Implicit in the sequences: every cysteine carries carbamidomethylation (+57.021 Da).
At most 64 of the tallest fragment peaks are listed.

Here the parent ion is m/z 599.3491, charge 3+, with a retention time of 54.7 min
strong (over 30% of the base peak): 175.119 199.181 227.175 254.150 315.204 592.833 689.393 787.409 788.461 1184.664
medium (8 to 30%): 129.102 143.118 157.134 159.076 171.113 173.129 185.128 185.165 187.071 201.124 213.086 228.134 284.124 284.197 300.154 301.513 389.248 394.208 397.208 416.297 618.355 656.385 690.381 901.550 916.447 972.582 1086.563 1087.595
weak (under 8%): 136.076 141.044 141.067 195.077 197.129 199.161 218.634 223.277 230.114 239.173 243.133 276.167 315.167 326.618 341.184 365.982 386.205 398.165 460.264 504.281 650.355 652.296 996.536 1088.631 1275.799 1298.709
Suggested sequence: LLASLNPDAIVASDLKR - high
Elemental formula: C79H138N22O25
Calculated monoisotopic mass: 1795.0203 Da
Error: +2.8 ppm
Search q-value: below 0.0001
Protein: Histidine phosphatase family protein (OGH68_11690, A0ABY6IL96)
Protein positions: 55-71
Organism: Streptomyces peucetius
Observed mass: 1795.025 Da
Order not fixed by the main ion series: A3-L5, P7-D8, S13-D14, L15-K16
Fragment ions:
a2+ 199.18
y11+ 1184.66
y7+ 788.46
y6+ 689.39
b2+ 227.18
y1+ 175.12
y11++ 592.83
y9+ 972.58
y8+ 901.55
int. PDA 284.12
y5+ 618.36
int. VA 171.11
int. PD 213.09
int. AIV 284.20
y3+ 416.30
int. LN 228.13
int. LA 185.13
int. AS 159.08
int. VA-CO 143.12
int. PDAI 397.21
int. DA 187.07
int. DAI 300.15
int. LA-CO 157.13
int. SL 201.12
int. SL-CO 173.13
y12+ 1298.71
int. SLN 315.17
int. ASLN 386.21
int. NPDA 398.17
int. AS-H2O 141.07

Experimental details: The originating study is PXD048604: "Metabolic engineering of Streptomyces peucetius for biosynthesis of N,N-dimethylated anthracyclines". Species of origin: Streptomyces peucetius subsp. caesius. Peptides were produced with trypsin as the protease. Instrument and fragmentation method: Q Exactive HF, HCD.